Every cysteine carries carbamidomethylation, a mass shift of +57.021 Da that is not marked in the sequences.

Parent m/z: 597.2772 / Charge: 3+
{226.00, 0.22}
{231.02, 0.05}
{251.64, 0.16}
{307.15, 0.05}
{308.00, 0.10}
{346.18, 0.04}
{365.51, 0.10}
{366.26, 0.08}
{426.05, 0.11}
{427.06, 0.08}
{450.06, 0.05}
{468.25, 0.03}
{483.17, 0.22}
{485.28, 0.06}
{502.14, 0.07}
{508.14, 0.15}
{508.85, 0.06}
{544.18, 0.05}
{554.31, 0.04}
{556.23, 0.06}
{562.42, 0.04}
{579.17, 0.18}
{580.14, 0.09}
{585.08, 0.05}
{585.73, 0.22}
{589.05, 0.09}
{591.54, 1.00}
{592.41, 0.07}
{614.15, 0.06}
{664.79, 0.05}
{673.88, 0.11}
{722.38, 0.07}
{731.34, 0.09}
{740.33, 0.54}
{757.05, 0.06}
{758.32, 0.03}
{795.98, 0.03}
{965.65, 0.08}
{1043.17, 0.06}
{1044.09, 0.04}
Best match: QAEDESDREVEGGRGR
Certainty: 0.90
Alternatives: -
Calculated monoisotopic mass: 1788.7987 Da; Precursor error: +6.2 ppm; Explained intensity: 39%; Bond coverage: 4 of 15; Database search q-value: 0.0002; Protein: Translation initiation factor IF-2 (infB, P0A706); Residues: 238-253; Organism: Escherichia coli
Assignments: 591.54 -> precursor-H2O³⁺, 251.64 -> y5²⁺, 508.14 -> y9²⁺, 426.05 -> b4-H2O, 731.34 -> y13²⁺, 722.38 -> y13-H2O²⁺, 502.14 -> y5, 556.23 -> b5-NH3, 485.28 -> y5-NH3, 795.98 -> y14²⁺, 758.32 -> b7-NH3

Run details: Biological source: Escherichia coli. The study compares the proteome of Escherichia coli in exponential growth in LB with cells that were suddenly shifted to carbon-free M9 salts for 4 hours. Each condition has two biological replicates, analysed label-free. Cleavage enzyme: trypsin. For these measurements the instrument was LTQ Orbitrap Elite and fragmentation was done by CID. Fragments were measured at unit resolution, so match them within 0.5 m/z.